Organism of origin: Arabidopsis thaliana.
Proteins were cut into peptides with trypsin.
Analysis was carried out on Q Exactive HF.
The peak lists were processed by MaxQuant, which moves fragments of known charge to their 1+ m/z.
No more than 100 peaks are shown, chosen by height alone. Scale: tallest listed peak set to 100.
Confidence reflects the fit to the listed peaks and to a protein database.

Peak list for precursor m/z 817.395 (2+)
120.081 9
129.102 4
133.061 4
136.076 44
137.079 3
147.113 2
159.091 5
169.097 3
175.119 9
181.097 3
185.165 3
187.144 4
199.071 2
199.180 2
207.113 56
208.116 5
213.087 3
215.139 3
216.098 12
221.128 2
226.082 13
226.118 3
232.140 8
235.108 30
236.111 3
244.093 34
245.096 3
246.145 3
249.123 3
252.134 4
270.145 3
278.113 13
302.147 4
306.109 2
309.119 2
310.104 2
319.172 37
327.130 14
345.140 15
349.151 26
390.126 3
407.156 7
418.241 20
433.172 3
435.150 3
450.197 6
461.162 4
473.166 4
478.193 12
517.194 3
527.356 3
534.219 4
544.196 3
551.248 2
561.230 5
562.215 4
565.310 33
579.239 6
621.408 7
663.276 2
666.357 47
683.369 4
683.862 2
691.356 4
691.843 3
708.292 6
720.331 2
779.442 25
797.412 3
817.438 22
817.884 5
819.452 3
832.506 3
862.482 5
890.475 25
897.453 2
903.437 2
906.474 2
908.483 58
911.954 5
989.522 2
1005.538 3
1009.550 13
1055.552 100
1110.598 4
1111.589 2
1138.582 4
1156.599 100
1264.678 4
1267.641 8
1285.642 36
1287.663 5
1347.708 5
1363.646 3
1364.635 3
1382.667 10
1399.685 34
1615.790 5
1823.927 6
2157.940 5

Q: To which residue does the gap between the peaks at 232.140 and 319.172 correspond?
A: The step is 87.032; serine (S) has residue mass 87.032 and matches it.

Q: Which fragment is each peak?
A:
- 120.08: imm F
- 136.08: imm Y
- 137.08: imm Y isotope
- 175.12: y1
- 187.14: int(LT-CO)
- 207.11: a2
- 208.12: a2 isotope
- 215.14: int(LT)
- 216.10: int(NE-CO)
- 221.13: int(TF-CO)
- 226.08: int(NE-H2O)
- 232.14: y2
- 235.11: b2
- 236.11: b2 isotope
- 244.09: int(NE)
- 245.10: int(NE) isotope
- 249.12: int(TF)
- 278.11: int(YN)
- 302.15: y3-NH3
- 319.17: y3
- 327.13: int(NET-H2O)
- 345.14: int(NET)
- 349.15: b3
- 407.16: int(YNE)
- 418.24: y4
- 450.20: a4
- 461.16: b4-NH3
- 478.19: b4
- 551.25: a5
- 561.23: b5-H2O
- 562.22: b5-NH3
- 565.31: y5
- 579.24: b5
- 666.36: y6
- 708.29: b6-H2O
- 779.44: y7
- 890.48: y8-H2O
- 908.48: y8
- 1055.55: y9
- 1138.58: y10-H2O
- 1156.60: y10
- 1267.64: y11-H2O
- 1285.64: y11
- 1382.67: y12-NH3
- 1399.69: y12

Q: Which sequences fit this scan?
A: AYNETFT[Formyl]LTFVSGR
Certainty: high

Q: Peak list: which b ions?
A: b2, b3, b4 and b5.